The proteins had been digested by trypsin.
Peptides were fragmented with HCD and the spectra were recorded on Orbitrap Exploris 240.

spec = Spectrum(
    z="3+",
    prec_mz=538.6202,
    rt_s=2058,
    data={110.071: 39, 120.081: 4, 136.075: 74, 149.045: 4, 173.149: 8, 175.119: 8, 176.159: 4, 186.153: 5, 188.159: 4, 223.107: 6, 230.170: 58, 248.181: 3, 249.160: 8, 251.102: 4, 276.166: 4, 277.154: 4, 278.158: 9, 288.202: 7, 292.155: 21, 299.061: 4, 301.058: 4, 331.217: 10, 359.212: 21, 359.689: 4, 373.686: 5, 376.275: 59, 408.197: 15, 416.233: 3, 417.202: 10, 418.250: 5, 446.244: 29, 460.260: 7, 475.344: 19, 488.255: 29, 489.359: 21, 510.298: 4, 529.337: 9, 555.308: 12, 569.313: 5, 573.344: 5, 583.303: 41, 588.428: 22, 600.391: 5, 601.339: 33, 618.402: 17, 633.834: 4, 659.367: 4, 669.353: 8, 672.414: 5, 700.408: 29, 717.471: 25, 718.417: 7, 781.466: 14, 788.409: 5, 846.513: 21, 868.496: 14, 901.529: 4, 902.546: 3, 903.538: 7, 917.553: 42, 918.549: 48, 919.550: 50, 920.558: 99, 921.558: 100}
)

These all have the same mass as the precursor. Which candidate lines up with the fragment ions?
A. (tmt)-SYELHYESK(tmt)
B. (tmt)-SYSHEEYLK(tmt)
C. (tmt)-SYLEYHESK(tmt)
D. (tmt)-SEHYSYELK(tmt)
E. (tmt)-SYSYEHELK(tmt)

Candidate D: (tmt)-SEHYSYELK(tmt). Matched b and y fragment ions: 1 for A, 4 for B, 1 for C, 10 for D and 3 for E.

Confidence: fairly confident, 90%
Fragment assignments: 110.071 = immonium H, 136.075 = immonium Y, 230.170 = whole tag, 292.155 = b3++, 373.686 = b4++, 376.275 = y1, 408.197 = b5-H2O++, 417.202 = b5++, 418.250 = a2, 446.244 = b2, 489.359 = y2, 555.308 = a3, 583.303 = b3, 600.391 = y3-H2O, 618.402 = y3, 781.466 = y4, 868.496 = y5